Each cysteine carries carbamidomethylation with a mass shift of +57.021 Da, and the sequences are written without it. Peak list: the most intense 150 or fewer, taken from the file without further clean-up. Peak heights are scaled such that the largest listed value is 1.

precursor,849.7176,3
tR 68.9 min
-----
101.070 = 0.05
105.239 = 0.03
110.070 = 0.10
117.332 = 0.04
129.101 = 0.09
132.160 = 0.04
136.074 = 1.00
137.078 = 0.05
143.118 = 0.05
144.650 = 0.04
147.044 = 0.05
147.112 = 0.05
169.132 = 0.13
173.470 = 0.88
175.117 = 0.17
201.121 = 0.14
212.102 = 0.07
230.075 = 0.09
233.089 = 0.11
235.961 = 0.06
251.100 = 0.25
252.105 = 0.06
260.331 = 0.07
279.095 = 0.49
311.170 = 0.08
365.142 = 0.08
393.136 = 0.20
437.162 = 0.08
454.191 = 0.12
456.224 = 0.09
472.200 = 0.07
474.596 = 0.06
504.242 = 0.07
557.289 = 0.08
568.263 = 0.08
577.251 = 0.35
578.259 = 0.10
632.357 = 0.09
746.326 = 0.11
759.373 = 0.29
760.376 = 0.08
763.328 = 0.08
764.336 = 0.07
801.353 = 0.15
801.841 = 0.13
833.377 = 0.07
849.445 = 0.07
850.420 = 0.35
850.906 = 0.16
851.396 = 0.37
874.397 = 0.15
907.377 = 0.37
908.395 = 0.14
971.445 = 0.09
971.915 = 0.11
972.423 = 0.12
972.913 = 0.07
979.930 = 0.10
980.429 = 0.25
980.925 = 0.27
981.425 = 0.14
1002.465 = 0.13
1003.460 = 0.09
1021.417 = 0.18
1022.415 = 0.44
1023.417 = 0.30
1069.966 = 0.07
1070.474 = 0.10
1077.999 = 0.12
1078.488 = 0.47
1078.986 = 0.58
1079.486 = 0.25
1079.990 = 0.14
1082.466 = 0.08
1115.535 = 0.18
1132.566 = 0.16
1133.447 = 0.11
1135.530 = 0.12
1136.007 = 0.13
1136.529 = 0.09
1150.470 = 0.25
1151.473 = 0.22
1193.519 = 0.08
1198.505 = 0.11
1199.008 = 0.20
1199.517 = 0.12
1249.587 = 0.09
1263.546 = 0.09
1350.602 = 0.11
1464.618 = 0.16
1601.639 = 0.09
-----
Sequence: YDNPVCVVHNSLQNGSWGSEER
Probability: 90%
Chemical formula: C107H159N33O38S
Calculated mass: 2546.1244 Da
Precursor error: +2.6 ppm
Matched intensity: 30%
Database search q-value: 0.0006
Observed mass: 2546.131 Da
Annotated peaks: 101.070 imm(Q); 110.070 imm(H); 136.074 imm(Y); 137.078 imm(Y) isotope; 175.117 y_1; 251.100 a_2; 252.105 a_2 isotope; 279.095 b_2; 311.170 int NPV; 365.142 a_3; 393.136 b_3; 454.191 y_8²⁺; 456.224 int PVCV; 577.251 y_5; 578.259 y_5 isotope; 763.328 y_6; 764.336 y_6 isotope; 907.377 y_8; 979.930 y_17²⁺; 1021.417 y_9; 1077.999 y_19²⁺; 1198.505 b_10; 1199.517 b_10 isotope

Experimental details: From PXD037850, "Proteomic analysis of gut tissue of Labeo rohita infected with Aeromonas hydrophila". The sample was taken from Labeo rohita. Recorded for this sample: material: intestine tissue; treatment: vehicle (PBS injection); time: 48 hours post infection. Enzyme: trypsin. Setup: Orbitrap Fusion, HCD.